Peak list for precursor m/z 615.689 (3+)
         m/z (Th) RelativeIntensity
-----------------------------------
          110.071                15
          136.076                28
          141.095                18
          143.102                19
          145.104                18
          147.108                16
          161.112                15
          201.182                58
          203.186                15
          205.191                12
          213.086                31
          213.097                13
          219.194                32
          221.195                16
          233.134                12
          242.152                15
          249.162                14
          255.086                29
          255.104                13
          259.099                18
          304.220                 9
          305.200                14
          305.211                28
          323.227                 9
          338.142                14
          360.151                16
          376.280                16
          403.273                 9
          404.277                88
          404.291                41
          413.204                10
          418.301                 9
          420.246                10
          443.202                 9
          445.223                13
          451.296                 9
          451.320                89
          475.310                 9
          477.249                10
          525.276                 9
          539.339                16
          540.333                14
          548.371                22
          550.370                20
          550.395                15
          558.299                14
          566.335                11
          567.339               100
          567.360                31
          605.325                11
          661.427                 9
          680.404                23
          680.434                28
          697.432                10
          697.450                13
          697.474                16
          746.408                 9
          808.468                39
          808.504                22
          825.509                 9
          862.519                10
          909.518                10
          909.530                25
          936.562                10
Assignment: [iTRAQ8plex]-VYLQQPDFVK[iTRAQ8plex]
Chance of being right: 0.99
Molecular formula: C73[13C]14H137N19[15N]2O22
Calculated mass: 1844.0657 Da
Explained intensity: 35%
Backbone bonds with an ion: 7 of 9
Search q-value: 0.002
Neutral mass: 1844.045 Da
Order not fixed by the main ion series: P6-D7
Peaks accounted for:
| m/z | ion |
|---|---|
| 136.076 | imm(Y) |
| 305.211 | whole tag |
| 376.280 | a1 |
| 404.277 | b1 |
| 451.320 | y1 |
| 539.339 | a2 |
| 550.395 | y2 |
| 567.339 | b2 |
| 680.434 | b3 |
| 697.450 | y3 |
| 909.530 | y5 |
| 936.562 | b5 |

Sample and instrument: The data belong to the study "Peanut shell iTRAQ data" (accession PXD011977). Organism: Arachis hypogaea. Conditions of this sample: run type: fraction series; material: shell; extract: high-pH reversed-phase peptide fraction; itraq channels: mixed treatment conditions. Proteins were proteolysed with trypsin. The mass spectrometer used for acquisition was TripleTOF 5600.